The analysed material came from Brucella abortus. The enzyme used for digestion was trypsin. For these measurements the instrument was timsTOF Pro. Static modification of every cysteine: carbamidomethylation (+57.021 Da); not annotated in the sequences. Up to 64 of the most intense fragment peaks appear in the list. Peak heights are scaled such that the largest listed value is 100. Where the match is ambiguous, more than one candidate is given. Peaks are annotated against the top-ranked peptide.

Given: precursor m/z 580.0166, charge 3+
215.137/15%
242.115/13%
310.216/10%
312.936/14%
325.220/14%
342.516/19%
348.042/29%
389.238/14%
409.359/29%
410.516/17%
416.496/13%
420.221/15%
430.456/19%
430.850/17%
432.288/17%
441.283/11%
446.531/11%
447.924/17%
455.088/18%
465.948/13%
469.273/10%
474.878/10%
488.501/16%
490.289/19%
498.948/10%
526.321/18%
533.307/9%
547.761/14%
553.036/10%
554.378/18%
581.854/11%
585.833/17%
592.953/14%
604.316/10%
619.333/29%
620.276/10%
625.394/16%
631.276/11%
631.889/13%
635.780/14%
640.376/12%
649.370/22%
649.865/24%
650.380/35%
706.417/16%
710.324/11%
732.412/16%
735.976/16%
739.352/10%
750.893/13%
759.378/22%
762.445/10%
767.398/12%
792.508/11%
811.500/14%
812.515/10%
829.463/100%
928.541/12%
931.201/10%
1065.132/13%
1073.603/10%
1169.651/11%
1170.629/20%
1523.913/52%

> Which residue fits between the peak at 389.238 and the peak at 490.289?
Delta = 101.051; match: threonine (T) (residue mass 101.048).

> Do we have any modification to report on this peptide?
No modification to report.

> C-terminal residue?
K, that is, lysine.

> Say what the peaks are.
y3 = 389.238 | y4 = 490.289 | y5 = 619.333 | y6 = 732.412 | y7 = 829.463 | y8 = 928.541 | y11 = 1169.651 | y12^2+ = 649.370 | y14 = 1523.913 | y14^2+ = 762.445 | b2 = 215.137 | y12-H2O^2+ = 640.376 | b3-H2O = 310.216 | b6-NH3^2+ = 325.220 | b8-H2O = 792.508 | int PGS = 242.115 | y12^2+ isotope = 649.865

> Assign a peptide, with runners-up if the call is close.
TIILKPGSVPLETLEK
Estimated confidence: confident
Other candidates: none

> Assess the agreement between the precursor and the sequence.
Taking 580.0169 as the calculated m/z, the error equals -0.5 ppm.

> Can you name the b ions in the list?
b2.

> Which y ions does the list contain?
y3, y4, y5, y6, y7, y8, y11, y12 and y14.